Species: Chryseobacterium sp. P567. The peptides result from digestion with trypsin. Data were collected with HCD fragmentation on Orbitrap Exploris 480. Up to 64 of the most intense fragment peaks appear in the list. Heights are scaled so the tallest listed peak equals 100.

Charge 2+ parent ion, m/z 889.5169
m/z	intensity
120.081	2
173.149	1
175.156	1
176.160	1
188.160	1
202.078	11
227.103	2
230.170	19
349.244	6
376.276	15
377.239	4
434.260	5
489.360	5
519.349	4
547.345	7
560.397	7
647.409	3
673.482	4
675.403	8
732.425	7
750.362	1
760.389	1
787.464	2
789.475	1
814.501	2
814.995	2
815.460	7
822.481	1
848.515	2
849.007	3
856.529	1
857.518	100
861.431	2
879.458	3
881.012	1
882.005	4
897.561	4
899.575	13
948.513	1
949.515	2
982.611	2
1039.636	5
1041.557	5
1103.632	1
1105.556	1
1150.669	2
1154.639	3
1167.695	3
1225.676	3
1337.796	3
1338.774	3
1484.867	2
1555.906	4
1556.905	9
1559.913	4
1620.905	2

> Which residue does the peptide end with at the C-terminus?
Lysine (K)

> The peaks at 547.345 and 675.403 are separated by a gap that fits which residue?
Gap 128.058: glutamine (Q), residue mass 128.059.

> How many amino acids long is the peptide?
Its length is 12 residues.

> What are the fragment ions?
120.081 → Imm-F
230.170 → intact tag
349.244 → a1
376.276 → y1
377.239 → b1
434.260 → b2
489.360 → y2
519.349 → a3
547.345 → b3
560.397 → y3
647.409 → a4
673.482 → y4
675.403 → b4
732.425 → b5
815.460 → b6-CH4SO
857.518 → precursor-CH4SO(2+)
879.458 → b6
881.012 → precursor-NH3(2+)
899.575 → y6
982.611 → y7-CH4SO
1039.636 → y8-CH4SO
1041.557 → b8-CH4SO
1103.632 → y8
1105.556 → b8
1154.639 → b9-CH4SO
1167.695 → y9-CH4SO
1225.676 → b10-CH4SO
1337.796 → y11-CH4SO

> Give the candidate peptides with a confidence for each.
#1 (tmt)-FGLQGM(ox)PEIALK(tmt)	99%

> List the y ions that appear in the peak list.
y1, y2, y3, y4, y6 and y8.

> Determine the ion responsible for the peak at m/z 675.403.
m/z 675.403 is labelled b4, which refers to the first 4 residues (FGLQ), charge 1+.

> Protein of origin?
SRPBCC family protein (EG352_08975, A0A1Z3W347, Chryseobacterium indologenes), residues 47 to 58 (other genes whose proteins hold it: 4).